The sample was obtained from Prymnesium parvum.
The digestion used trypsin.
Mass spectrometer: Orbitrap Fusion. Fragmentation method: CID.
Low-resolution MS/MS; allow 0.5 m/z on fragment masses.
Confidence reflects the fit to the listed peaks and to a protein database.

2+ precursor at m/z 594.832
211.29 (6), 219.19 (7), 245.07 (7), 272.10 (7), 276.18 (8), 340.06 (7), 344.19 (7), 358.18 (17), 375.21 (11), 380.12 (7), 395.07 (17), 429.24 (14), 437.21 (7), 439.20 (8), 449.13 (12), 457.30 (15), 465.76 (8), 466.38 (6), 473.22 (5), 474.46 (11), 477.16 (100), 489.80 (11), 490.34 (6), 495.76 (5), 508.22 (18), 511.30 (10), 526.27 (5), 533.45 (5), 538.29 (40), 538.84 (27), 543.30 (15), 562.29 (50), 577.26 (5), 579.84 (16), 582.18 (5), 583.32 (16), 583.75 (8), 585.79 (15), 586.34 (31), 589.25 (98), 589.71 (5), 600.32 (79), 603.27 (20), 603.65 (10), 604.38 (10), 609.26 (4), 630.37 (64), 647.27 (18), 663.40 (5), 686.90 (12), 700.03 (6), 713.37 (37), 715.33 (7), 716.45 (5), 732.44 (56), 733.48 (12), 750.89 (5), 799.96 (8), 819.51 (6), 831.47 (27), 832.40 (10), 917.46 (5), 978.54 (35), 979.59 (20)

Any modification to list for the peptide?
Nope.

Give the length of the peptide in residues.
A total of 10 residues.

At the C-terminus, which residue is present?
Residue: arginine (R).

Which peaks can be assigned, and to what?
y2 = 276.18 | y3 = 375.21 | y4 = 474.46 | y5 = 603.27 | y6 = 732.44 | y7 = 831.47 | y8 = 978.54 | y8²⁺ = 489.80 | y9²⁺ = 538.29 | b2 = 211.29 | b3 = 358.18 | b4 = 457.30 | b4-H2O = 439.20 | a4 = 429.24 | prec-H2O²⁺ = 585.79 | y6+i = 733.48 | y7+i = 832.40 | y8+i = 979.59

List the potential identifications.
LPFVEEVVTR (confident)

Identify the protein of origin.
threonine--tRNA ligase (AB1Y20_015389, A0AB34K016), residues 143 to 152.

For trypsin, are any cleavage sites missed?
None present.

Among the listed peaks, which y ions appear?
y2, y3, y4, y5, y6, y7, y8 and y9.

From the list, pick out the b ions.
b2, b3 and b4.